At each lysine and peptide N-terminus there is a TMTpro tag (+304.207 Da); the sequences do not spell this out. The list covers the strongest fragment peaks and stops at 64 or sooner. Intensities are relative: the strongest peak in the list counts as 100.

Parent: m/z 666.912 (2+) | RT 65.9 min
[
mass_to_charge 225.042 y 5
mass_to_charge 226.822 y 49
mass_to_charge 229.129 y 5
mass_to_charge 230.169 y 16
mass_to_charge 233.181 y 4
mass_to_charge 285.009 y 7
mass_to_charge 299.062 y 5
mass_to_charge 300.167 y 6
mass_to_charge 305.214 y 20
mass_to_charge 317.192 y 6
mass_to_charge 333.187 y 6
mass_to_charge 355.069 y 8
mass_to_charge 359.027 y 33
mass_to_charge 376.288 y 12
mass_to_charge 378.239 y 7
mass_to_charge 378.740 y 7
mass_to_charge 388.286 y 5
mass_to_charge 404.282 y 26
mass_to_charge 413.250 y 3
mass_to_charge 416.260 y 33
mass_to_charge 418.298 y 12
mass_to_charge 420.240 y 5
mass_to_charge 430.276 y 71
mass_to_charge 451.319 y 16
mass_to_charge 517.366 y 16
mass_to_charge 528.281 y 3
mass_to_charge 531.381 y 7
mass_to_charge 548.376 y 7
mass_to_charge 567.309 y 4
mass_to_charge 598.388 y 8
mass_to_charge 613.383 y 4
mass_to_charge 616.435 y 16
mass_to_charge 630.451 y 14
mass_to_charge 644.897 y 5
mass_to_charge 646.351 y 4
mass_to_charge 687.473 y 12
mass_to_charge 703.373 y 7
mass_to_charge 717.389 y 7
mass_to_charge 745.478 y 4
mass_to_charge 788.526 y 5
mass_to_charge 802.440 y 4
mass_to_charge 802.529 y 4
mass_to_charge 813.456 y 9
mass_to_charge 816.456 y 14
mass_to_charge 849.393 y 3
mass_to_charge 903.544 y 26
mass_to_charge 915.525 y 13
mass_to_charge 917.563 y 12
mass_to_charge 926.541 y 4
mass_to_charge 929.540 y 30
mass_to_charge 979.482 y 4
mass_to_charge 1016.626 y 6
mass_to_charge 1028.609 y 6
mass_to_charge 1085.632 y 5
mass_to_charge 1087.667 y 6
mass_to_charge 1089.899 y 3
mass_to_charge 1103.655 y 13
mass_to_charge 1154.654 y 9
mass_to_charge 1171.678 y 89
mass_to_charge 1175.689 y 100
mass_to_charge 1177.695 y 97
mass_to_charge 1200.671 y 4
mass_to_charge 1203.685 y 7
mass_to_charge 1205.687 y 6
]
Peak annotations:
y3 +AAR	317.192
y4 +I	430.276
y6 +TD	646.351
y7 +A	717.389
y8 +V	816.456
y9 +L	929.540
b1 +V	404.282
b2 +L	517.366
b3 +V	616.435
b4 +A	687.473
b5 +T	788.526
b6 +D	903.544
b7 +I	1016.626
b8 +A	1087.667
y2-NH3	229.129
y3-NH3	300.167
y4-NH3	413.250
y5-NH3	528.281
a1	376.288
cleaved tag	305.214
Suggested sequence: VLVATDIAAR (confidence 0.99)
Modified residues: only the fixed ones | Calculated mass: 1331.8097 Da | Share of listed intensity explained: 30% | Cleavages seen: 8 of 9 | Protein's organism: Bdellovibrio bacteriovorus

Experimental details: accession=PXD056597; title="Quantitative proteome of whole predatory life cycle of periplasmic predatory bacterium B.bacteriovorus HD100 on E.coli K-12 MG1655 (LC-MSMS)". The sample originates from Bdellovibrio bacteriovorus HD100. Experimental condition: strain: HD100 and K-12 MG1655; material: cell pellet; genotype: wild type; medium: Ca/HEPES buffer. The peptides come from proteins digested with trypsin. The spectra were recorded on Orbitrap Fusion Lumos.